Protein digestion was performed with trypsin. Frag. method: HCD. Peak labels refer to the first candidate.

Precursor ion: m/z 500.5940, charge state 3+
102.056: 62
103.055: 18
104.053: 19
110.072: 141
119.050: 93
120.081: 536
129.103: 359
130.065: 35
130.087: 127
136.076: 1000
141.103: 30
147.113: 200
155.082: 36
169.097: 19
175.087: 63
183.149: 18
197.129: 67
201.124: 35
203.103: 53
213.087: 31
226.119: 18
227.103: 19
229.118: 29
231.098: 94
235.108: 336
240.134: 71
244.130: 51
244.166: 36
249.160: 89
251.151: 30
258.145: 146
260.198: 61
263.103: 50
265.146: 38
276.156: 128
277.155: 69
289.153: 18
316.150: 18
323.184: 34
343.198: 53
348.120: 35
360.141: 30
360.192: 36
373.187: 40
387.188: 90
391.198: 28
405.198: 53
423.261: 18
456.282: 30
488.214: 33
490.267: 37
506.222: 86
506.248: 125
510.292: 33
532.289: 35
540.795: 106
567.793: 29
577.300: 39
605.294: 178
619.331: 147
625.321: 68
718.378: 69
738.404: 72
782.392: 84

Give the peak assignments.
102.056: E immonium, 120.081: F immonium, 129.103: y1-H2O, 130.087: y1-NH3, 136.076: Y immonium, 147.113: y1, 203.103: y3++, 213.087: int(TE-H2O), 231.098: int(TE), 235.108: a2, 244.130: int(KD), 249.160: int(IY-CO), 258.145: y2-H2O, 263.103: b2, 276.156: y2, 277.155: int(IY), 343.198: int(KDV), 360.141: int(TEE), 373.187: b3-H2O, 387.188: y3-H2O, 391.198: b3, 405.198: y3, 456.282: int(KDVI), 488.214: b4-H2O, 490.267: int(FKDV), 506.222: b4, 506.248: y4, 577.300: a5, 605.294: b5, 619.331: y5, 718.378: b6, 782.392: y6

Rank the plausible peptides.
DFKDVIYLTEEK (99%)

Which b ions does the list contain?
b2, b3, b4, b5 and b6.